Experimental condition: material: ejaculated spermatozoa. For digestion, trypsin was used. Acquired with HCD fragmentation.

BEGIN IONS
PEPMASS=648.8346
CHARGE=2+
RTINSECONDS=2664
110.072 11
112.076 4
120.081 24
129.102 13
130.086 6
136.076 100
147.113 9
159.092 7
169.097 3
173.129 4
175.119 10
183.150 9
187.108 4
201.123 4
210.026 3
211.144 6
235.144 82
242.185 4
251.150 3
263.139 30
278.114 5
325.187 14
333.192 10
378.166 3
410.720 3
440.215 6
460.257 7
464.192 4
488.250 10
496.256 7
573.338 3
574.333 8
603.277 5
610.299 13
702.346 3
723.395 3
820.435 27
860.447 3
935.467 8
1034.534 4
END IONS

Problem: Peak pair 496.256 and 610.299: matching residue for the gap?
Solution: The spacing of 114.043 matches asparagine (N), whose residue mass is 114.043.

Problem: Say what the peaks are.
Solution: 129.102 [y1-H2O] | 130.086 [y1-NH3] | 136.076 [imm. Y] | 147.113 [y1] | 159.092 [imm. W] | 183.150 [PI-CO internal] | 211.144 [PI internal] | 235.144 [a2] | 263.139 [b2] | 278.114 [NY internal] | 325.187 [PIN internal] | 333.192 [y2] | 378.166 [YVD internal] | 410.720 [y6^2+] | 440.215 [DPIN internal] | 464.192 [NYW internal] | 488.250 [PINY internal] | 496.256 [y3] | 610.299 [y4] | 820.435 [y6] | 935.467 [y7] | 1034.534 [y8]

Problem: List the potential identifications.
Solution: VYVDPINYWK (confidence 0.99)